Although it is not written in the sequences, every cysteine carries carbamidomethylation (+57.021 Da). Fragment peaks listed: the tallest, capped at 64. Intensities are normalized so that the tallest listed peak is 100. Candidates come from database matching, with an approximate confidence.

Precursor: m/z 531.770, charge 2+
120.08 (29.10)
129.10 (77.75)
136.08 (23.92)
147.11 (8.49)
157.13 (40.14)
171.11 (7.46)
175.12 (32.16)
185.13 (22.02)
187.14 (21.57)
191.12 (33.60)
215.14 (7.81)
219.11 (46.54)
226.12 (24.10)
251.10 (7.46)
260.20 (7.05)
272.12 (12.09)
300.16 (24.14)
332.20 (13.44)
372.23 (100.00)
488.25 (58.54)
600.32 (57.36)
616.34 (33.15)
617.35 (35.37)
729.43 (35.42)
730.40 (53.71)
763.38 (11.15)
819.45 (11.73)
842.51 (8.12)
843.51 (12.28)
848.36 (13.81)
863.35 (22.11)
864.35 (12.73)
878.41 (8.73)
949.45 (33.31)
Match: IADYPMPQK [confident, 99%]
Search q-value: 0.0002; Protein: isochorismatase (entB, F8WJU5); Organism: Brucella abortus; Observed mass: 1061.525 Da
Labelled peaks:
120.08 (29.10) <?>
129.10 (77.75) <y1-H2O>
136.08 (23.92) <Imm-Y>
147.11 (8.49) <y1>
157.13 (40.14) <a2>
171.11 (7.46) <?>
175.12 (32.16) <?>
185.13 (22.02) <b2>
187.14 (21.57) <?>
191.12 (33.60) <?>
215.14 (7.81) <?>
219.11 (46.54) <?>
226.12 (24.10) <?>
251.10 (7.46) <?>
260.20 (7.05) <?>
272.12 (12.09) <?>
300.16 (24.14) <b3>
332.20 (13.44) <?>
372.23 (100.00) <y3>
488.25 (58.54) <?>
600.32 (57.36) <y5>
616.34 (33.15) <?>
617.35 (35.37) <?>
729.43 (35.42) <?>
730.40 (53.71) <?>
763.38 (11.15) <y6>
819.45 (11.73) <?>
842.51 (8.12) <?>
843.51 (12.28) <?>
848.36 (13.81) <?>
863.35 (22.11) <?>
864.35 (12.73) <?>
878.41 (8.73) <y7>
949.45 (33.31) <y8>

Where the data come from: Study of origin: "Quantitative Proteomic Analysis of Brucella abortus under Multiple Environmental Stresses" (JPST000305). Biological source: Brucella abortus. Conditions of this sample: strain: 104-M; material: cells. Digest: trypsin. Note that the instrument was Q Exactive.